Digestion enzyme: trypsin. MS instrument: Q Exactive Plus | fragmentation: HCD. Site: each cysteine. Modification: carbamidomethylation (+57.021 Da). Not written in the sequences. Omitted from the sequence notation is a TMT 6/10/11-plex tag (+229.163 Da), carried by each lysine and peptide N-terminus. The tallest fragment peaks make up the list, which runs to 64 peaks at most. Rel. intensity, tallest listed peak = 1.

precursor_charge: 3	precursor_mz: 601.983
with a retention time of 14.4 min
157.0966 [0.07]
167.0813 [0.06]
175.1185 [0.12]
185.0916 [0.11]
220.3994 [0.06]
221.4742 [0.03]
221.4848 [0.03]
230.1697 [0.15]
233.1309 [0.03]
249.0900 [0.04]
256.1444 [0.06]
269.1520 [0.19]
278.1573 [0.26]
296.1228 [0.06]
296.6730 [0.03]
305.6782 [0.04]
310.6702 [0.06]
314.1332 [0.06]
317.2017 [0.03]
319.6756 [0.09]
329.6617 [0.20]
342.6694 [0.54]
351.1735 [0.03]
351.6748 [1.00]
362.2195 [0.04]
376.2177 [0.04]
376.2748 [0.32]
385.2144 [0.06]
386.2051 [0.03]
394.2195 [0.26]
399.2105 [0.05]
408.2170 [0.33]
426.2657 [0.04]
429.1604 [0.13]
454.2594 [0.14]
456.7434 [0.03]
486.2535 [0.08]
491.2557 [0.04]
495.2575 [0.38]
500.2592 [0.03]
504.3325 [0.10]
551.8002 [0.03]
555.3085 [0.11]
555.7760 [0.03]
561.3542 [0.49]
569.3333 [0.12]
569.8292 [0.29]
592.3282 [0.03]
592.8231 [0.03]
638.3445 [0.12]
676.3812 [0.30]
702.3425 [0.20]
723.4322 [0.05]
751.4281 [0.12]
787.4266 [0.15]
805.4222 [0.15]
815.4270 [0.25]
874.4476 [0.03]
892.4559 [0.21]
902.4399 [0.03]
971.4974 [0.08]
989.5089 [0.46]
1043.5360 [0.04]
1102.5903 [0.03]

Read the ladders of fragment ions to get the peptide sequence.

The precursor m/z of 601.983 at charge 3+ translates to a neutral mass of 1802.927 Da.

y series read C-terminus first; origin at water plus a proton (19.018):
y1 376.2748: +357.2570 = K(+229.16)
y2 504.3325: +128.0577 = Q
y3 561.3542: +57.0217 = G
y4 676.3812: +115.0270 = D
y5 805.4222: +129.0410 = E
y6 892.4559: +87.0337 = S
y7 989.5089: +97.0530 = P
y8 1102.5903: +113.0814 = L/I
Beyond the last y ion, up to the whole peptide (MH+): 701.34 = residues not identified by this step

b fragments, read from the N-terminus, starting with one proton (1.007):
b1 317.2017: +316.1944 = S with the terminal +229.16
b2 454.2594: +137.0577 = H
b3 555.3085: +101.0491 = T
b4 702.3425: +147.0340 = M(+15.99)
b5 815.4270: +113.0845 = L/I

The spectrum is assigned to SHTM(ox)LPSEDGQK, calculated mass 1802.924 Da. The masses do not tell L from I, so that choice is not read from the ladders.

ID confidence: 99%
Ion assignments:
y1+ 376.27
y2+ 504.33
y3+ 561.35
y4+ 676.38
y5+ 805.42
y6+ 892.46
y7+ 989.51
y7++ 495.26
y8+ 1102.59
y8++ 551.80
b1+ 317.20
b2+ 454.26
b3+ 555.31
b3++ 278.16
b4+ 702.34
b4++ 351.67
b5+ 815.43
b5++ 408.22
b6++ 456.74
b7++ 500.26
y6-H2O+ 874.45
y7-H2O+ 971.50
y7-H2O++ 486.25
b3-H2O++ 269.15
b4-CH4SO+ 638.34
b4-H2O++ 342.67
b5-CH4SO+ 751.43
b5-H2O++ 399.21
b7-H2O++ 491.26
b8-H2O++ 555.78
a2+ 426.27
a5+ 787.43
int(PS-CO) 157.10
int(PS-H2O) 167.08
int(PS) 185.09
int(TM(ox)) 249.09
int(PSE-H2O) 296.12
int(PSE) 314.13
int(PSED) 429.16
whole tag 230.17